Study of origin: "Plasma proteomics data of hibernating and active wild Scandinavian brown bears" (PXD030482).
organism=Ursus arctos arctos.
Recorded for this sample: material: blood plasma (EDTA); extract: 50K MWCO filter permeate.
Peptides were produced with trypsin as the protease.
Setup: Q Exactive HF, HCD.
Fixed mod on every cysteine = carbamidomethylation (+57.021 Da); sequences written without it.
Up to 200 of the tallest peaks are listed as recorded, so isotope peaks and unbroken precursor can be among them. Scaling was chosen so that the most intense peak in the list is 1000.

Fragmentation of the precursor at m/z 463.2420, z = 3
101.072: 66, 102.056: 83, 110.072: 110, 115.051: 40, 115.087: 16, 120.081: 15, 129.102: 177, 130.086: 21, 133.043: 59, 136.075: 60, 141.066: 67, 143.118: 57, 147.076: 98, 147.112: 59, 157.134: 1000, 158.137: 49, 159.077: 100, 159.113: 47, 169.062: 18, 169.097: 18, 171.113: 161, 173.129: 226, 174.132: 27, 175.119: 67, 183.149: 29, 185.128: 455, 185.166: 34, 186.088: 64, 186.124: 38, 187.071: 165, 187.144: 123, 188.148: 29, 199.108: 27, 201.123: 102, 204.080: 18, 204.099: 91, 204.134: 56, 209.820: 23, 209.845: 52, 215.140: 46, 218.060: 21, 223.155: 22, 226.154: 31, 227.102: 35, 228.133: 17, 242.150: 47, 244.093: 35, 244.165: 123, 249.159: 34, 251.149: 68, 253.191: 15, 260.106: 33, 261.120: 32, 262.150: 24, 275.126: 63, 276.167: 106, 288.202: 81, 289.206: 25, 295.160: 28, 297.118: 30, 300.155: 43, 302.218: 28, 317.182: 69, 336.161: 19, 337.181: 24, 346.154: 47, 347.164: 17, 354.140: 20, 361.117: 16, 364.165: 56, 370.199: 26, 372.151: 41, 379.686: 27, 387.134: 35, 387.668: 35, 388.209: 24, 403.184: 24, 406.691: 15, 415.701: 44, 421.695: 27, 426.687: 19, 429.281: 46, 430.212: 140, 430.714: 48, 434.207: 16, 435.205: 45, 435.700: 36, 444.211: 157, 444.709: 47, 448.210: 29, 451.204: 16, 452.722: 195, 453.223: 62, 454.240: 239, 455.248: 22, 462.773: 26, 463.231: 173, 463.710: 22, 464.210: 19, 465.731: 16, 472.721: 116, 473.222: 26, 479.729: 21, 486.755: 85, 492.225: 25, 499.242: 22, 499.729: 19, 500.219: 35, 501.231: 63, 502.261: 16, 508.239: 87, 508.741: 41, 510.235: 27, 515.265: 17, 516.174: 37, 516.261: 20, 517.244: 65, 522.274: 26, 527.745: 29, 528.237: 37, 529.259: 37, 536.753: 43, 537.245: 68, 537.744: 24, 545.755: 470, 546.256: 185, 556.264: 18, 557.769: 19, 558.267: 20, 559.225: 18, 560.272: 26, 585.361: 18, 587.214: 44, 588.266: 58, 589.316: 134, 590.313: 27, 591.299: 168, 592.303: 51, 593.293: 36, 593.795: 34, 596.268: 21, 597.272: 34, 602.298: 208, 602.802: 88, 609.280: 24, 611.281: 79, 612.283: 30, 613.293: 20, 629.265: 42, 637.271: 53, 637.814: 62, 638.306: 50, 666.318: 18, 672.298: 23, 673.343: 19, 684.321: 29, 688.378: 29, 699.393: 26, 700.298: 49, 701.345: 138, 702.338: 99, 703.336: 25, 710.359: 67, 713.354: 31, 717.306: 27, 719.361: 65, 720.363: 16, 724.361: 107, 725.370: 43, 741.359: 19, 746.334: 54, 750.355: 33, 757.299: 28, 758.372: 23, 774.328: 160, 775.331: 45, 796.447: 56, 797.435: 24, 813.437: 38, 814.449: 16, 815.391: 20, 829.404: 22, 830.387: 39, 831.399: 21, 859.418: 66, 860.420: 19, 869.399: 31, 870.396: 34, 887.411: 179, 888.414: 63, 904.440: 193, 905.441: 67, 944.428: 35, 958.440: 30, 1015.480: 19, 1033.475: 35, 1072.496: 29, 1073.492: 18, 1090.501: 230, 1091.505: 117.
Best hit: LAIGEGQQHHLGGA
Certainty: 99%
Calculated mass: 1386.7004 Da | Precursor error: +2.7 ppm | Explained intensity: 53% | Peptide ends: one end was not made by the enzyme | Residues whose order the peaks leave open: G6-Q7, G13-A14
Annotation: imm. Q at 101.07; imm. E at 102.06; imm. H at 110.07; int(GG) at 115.05; int(IG-28) at 143.12; y2 at 147.08; a2 at 157.13; a2 13C at 158.14; int(GE-28) at 159.08; int(GE-18) at 169.06; int(IG) at 171.11; b2 at 185.13; y3-18 at 186.09; int(GE) at 187.07; y3 at 204.10; int(HL-28) at 223.16; int(LGG) at 228.13; int(AIG) at 242.15; int(GEG) at 244.09; int(HL) at 251.15; int(HH) at 275.13; int(IGE) at 300.16; y4 at 317.18; int(GEGQ) at 372.15; int(HHL) at 388.21; int(QHH) at 403.18; y8-17(2+) at 415.70; y9-17(2+) at 444.21; y9-17(2+) 13C at 444.71; int(GQQH) at 451.20; y9(2+) at 452.72; y9(2+) 13C at 453.22; y5 at 454.24; y10-18(2+) at 508.24; y10-18(2+) 13C at 508.74; y10(2+) at 517.24; y11-18(2+) at 536.75; y11-17(2+) at 537.25; y11-17(2+) 13C at 537.74; y11(2+) at 545.76; y11(2+) 13C at 546.26; y6 at 591.30; y6 13C at 592.30; y12-18(2+) at 593.29; y12-18(2+) 13C at 593.80; y12(2+) at 602.30; y12(2+) 13C at 602.80; y13(2+) at 637.81; y7-17 at 702.34; y7-17 13C at 703.34; y7 at 719.36; y7 13C at 720.36; y8-17 at 830.39; y9-17 at 887.41; y9-17 13C at 888.41; y9 at 904.44; y9 13C at 905.44; y10 at 1033.48; y11-18 at 1072.50; y11-18 13C at 1073.49; y11 at 1090.50; y11 13C at 1091.51